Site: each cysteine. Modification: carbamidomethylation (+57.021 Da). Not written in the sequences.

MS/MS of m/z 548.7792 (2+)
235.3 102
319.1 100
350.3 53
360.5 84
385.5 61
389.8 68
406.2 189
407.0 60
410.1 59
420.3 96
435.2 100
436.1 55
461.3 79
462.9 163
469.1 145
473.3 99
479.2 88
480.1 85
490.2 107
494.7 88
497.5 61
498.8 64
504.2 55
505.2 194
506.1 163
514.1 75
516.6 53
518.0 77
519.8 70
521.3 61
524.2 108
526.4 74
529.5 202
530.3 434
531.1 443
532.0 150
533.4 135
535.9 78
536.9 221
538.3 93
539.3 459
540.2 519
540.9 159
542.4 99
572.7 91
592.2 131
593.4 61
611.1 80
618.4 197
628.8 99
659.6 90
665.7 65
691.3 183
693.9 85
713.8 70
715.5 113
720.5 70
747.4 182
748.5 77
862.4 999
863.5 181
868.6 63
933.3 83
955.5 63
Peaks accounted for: 319.1 [y3 +TAK] | 406.2 [y4 +S] | 505.2 [y5 +V] | 618.4 [y6 +L] | 747.4 [y7 +E] | 862.4 [y8 +D] | 933.3 [y9 +A] | 479.2 [b4] | 592.2 [b5 +L] | 691.3 [b6 +V] | 461.3 [b4-H2O] | 540.2 [precursor-H2O^2] | 748.5 [y7 iso1] | 863.5 [y8 iso1]
First choice: YADELVSTAK (0.99)
Mods: none
Formula: C48H77N11O18
Calculated monoisotopic mass: 1095.5448 Da
Error: -0.9 ppm
Backbone bonds with an ion: 7 of 9
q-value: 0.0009
Source protein: Fructose-bisphosphate aldolase (KP509_28G014000, A0A8T2R9S8)
Protein positions: 8-17
Order not fixed by the main ion series: T8-K10

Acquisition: Taxonomy: Ceratopteris richardii. Recorded for this sample: run type: fraction series; material: frond extract; extract: native extract, size exclusion chromatography. The peptides come from proteins digested with trypsin. Spectra were acquired on Orbitrap Fusion. Expect fragment mass errors of up to 0.5 m/z.